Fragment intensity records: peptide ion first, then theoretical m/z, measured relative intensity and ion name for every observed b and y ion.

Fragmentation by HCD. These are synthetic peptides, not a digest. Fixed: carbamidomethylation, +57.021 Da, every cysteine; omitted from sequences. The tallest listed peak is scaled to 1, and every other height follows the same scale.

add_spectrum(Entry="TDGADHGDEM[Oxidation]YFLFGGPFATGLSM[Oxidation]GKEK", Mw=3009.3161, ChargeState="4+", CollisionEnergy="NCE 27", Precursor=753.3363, x=np.array([147.113, 217.082, 270.146, 276.155, 433.226, 449.662, 461.272, 483.750, 514.926, 519.268, 523.180, 597.226, 604.712, 608.307, 641.329, 669.840, 678.246, 695.339, 698.350, 734.788, 769.275, 771.885, 808.423, 828.427, 865.445, 898.317, 901.961, 966.492, 983.493, 1037.530, 1045.353, 1208.416, 1281.651, 1355.484, 1468.568]), y=np.array([0.06, 0.07, 0.01, 0.02, 0.01, 0.02, 0.02, 0.02, 0.04, 0.01, 0.22, 0.02, 0.24, 0.02, 0.16, 0.16, 0.17, 0.07, 0.70, 0.06, 0.04, 1.00, 0.02, 0.65, 0.09, 0.05, 0.18, 0.10, 0.07, 0.06, 0.16, 0.15, 0.02, 0.07, 0.03]), label=["y1", "b2", "y7³⁺", "y2", "y8²⁺", "b9²⁺", "y4", "y9²⁺", "y15³⁺", "y10²⁺", "b10²⁺", "b6", "b11²⁺", "y5", "y12²⁺", "y13²⁺", "b12²⁺", "y6", "y14²⁺", "b13²⁺", "b8", "y15²⁺", "y7", "y16²⁺", "y8", "b9", "y17²⁺", "y9", "y18²⁺", "y10", "b10", "b11", "y12", "b12", "b13"])

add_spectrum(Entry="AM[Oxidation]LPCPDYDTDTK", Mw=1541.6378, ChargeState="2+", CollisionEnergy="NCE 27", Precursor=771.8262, x=np.array([147.113, 219.080, 248.160, 332.164, 363.187, 429.217, 464.235, 557.721, 579.262, 589.247, 606.248, 662.790, 742.325, 857.352, 954.405, 1114.436, 1211.489, 1324.573]), y=np.array([0.01, 0.72, 0.06, 0.33, 0.01, 0.01, 0.03, 0.03, 0.04, 0.04, 0.45, 0.37, 0.05, 0.01, 0.35, 0.08, 1.00, 0.13]), label=["y1", "b2", "y2", "b3", "y3", "b4", "y4", "y9²⁺", "y5", "b5", "y10²⁺", "y11²⁺", "y6", "y7", "y8", "y9", "y10", "y11"])

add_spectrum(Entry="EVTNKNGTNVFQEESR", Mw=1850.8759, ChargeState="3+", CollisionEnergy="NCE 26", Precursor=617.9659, x=np.array([175.119, 229.118, 262.151, 324.651, 372.188, 391.194, 398.185, 447.719, 479.733, 520.236, 529.267, 648.295, 704.844, 761.866, 795.363, 812.390, 894.432, 958.459, 1008.474, 1057.527, 1280.587]), y=np.array([0.02, 0.14, 0.09, 0.07, 0.01, 0.11, 0.23, 0.02, 0.06, 0.44, 0.08, 0.70, 0.05, 0.09, 1.00, 0.60, 0.14, 0.07, 0.09, 0.04, 0.03]), label=["y1", "b2", "y2", "y5²⁺", "b7²⁺", "y3", "y6²⁺", "y7²⁺", "b9²⁺", "y4", "b10²⁺", "y5", "y12²⁺", "y13²⁺", "y6", "y14²⁺", "y7", "b9", "y8", "b10", "y11"])

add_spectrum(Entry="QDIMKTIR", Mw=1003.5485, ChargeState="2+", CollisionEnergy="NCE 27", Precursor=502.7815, x=np.array([175.119, 244.093, 288.203, 324.697, 357.177, 381.239, 389.251, 438.752, 517.346, 648.386, 761.470, 830.444, 876.497]), y=np.array([0.13, 0.08, 1.00, 0.04, 0.05, 0.06, 0.12, 0.05, 0.14, 0.16, 0.11, 0.01, 0.04]), label=["y1", "b2", "y2", "y5²⁺", "b3", "y6²⁺", "y3", "y7²⁺", "y4", "y5", "y6", "b7", "y7"])

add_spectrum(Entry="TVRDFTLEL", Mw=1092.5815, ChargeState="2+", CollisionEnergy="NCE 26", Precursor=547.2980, x=np.array([132.102, 201.123, 261.145, 357.224, 360.687, 374.229, 417.229, 472.251, 475.276, 481.751, 619.320, 720.367, 833.452, 893.473, 962.494, 992.541]), y=np.array([0.28, 0.02, 0.14, 0.03, 0.04, 0.03, 0.08, 0.01, 0.01, 0.10, 0.07, 0.41, 1.00, 0.05, 0.66, 0.01]), label=["y1", "b2", "y2", "b3", "b6²⁺", "y3", "b7²⁺", "b4", "y4", "b8²⁺", "b5", "b6", "b7", "y7", "b8", "y8"])

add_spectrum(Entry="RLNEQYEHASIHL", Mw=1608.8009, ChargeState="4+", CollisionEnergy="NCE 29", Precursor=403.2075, x=np.array([132.102, 235.142, 269.161, 270.192, 339.190, 382.245, 384.235, 403.711, 469.277, 485.241, 485.243, 513.278, 540.314, 641.337, 677.373]), y=np.array([0.57, 0.05, 0.57, 0.85, 0.64, 0.12, 1.00, 0.78, 0.25, 0.58, 0.58, 0.61, 0.49, 0.13, 0.21]), label=["y1", "y4²⁺", "y2", "b2", "y6²⁺", "y3", "b3", "y7²⁺", "y4", "y12³⁺", "y8²⁺", "b4", "y5", "b5", "y6"])

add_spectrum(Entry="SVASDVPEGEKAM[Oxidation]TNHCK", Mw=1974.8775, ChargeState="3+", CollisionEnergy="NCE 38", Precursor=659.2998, x=np.array([147.113, 187.108, 258.145, 307.143, 345.177, 444.202, 460.204, 558.245, 596.266, 659.303, 660.787, 709.314, 709.827, 758.848, 806.328, 859.877, 877.365, 895.396, 1005.460, 1191.525, 1320.567, 1417.620]), y=np.array([0.06, 1.00, 0.17, 0.36, 0.23, 0.14, 0.04, 0.08, 0.08, 0.17, 0.05, 0.56, 0.34, 0.06, 0.05, 0.04, 0.12, 0.06, 0.08, 0.07, 0.02, 0.12]), label=["y1", "b2", "b3", "y2", "b4", "y3", "b5", "y4", "y10²⁺", "b13²⁺", "y11²⁺", "y12²⁺", "b14²⁺", "y13²⁺", "y6", "y15²⁺", "y7", "y16²⁺", "y8", "y10", "y11", "y12"])

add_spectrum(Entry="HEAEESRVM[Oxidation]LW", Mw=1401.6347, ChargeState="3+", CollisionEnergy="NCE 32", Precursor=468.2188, x=np.array([205.097, 267.109, 318.181, 338.146, 420.186, 467.188, 469.720, 543.238, 596.231, 599.780, 938.433, 1085.468]), y=np.array([0.30, 0.38, 0.06, 0.08, 0.33, 0.07, 0.39, 1.00, 0.04, 0.10, 0.03, 0.03]), label=["y1", "b2", "y2", "b3", "b7²⁺", "b4", "b8²⁺", "b9²⁺", "b5", "b10²⁺", "b8", "b9"])

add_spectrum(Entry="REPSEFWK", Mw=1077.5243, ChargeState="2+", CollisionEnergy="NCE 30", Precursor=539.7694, x=np.array([147.113, 286.151, 333.192, 466.717, 470.236, 480.261, 599.278, 609.303, 696.335, 746.347, 793.388, 922.430, 932.426]), y=np.array([0.46, 0.09, 0.34, 0.04, 0.03, 0.10, 0.56, 0.01, 0.01, 1.00, 0.08, 0.01, 0.51]), label=["y1", "b2", "y2", "b7²⁺", "b4", "y3", "b5", "y4", "y5", "b6", "y6", "y7", "b7"])

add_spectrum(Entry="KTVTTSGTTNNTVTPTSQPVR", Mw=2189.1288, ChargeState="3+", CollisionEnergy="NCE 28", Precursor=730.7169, x=np.array([175.119, 230.150, 329.218, 371.240, 392.719, 430.266, 443.243, 496.256, 499.299, 531.314, 553.278, 600.323, 603.802, 618.346, 653.336, 657.344, 675.367, 687.378, 703.860, 776.415, 784.431, 877.463, 885.479, 984.547, 991.505, 1085.595, 1105.548, 1199.638, 1206.596, 1305.664, 1406.712]), y=np.array([0.03, 0.03, 0.05, 0.12, 0.40, 0.04, 0.23, 0.01, 0.04, 0.04, 0.11, 0.01, 0.33, 0.03, 0.02, 0.01, 0.02, 0.10, 0.10, 0.05, 1.00, 0.05, 0.81, 0.22, 0.08, 0.05, 0.05, 0.01, 0.04, 0.03, 0.01]), label=["y1", "b2", "b3", "y3", "y7²⁺", "b4", "y8²⁺", "b10²⁺", "y4", "b5", "b11²⁺", "y11²⁺", "b12²⁺", "b6", "b13²⁺", "y12²⁺", "b7", "y6", "b14²⁺", "b8", "y7", "b9", "y8", "y9", "b10", "y10", "b11", "y11", "b12", "b13", "b14"])

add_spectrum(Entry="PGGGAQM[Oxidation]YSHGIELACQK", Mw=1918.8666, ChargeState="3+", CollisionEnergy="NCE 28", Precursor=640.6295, x=np.array([147.113, 155.081, 212.103, 269.124, 275.171, 340.162, 435.202, 468.220, 501.709, 506.239, 528.269, 530.219, 571.785, 586.761, 615.255, 651.283, 653.316, 707.825, 726.834, 743.343, 748.366, 778.319, 790.863, 826.382, 854.893, 861.450, 865.351, 883.403, 887.388, 911.914, 918.471, 1055.530]), y=np.array([0.16, 0.24, 0.13, 0.07, 0.06, 0.12, 0.15, 0.08, 0.15, 0.16, 0.20, 0.21, 0.03, 0.13, 0.08, 0.28, 0.09, 0.23, 0.13, 0.16, 0.23, 0.14, 0.08, 0.07, 0.13, 0.07, 0.09, 0.46, 0.05, 1.00, 0.31, 0.11]), label=["y1", "b2", "b3", "b4", "y2", "b5", "y3", "b6", "b10²⁺", "y4", "y9²⁺", "b11²⁺", "y10²⁺", "b12²⁺", "b7", "b13²⁺", "y11²⁺", "b14²⁺", "y12²⁺", "b15²⁺", "y6", "b8", "y13²⁺", "y14²⁺", "y15²⁺", "y7", "b9", "y16²⁺", "b17²⁺", "y17²⁺", "y8", "y9"])

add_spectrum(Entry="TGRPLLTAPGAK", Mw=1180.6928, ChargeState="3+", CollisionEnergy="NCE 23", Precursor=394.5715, x=np.array([147.113, 159.076, 186.616, 218.150, 222.134, 263.161, 272.658, 275.171, 315.178, 319.703, 329.200, 370.227, 372.224, 443.261, 512.319, 525.314, 540.830, 544.309, 638.398, 657.393, 739.446, 810.483]), y=np.array([0.08, 0.04, 0.25, 0.03, 0.05, 0.06, 0.06, 0.06, 0.05, 0.18, 0.04, 0.18, 1.00, 0.29, 0.06, 0.73, 0.32, 0.77, 0.26, 0.05, 0.11, 0.09]), label=["y1", "b2", "y4²⁺", "y2", "y5²⁺", "b5²⁺", "y6²⁺", "y3", "b3", "b6²⁺", "y7²⁺", "b7²⁺", "y4", "y5", "y10²⁺", "b5", "y11²⁺", "y6", "b6", "y7", "b7", "b8"])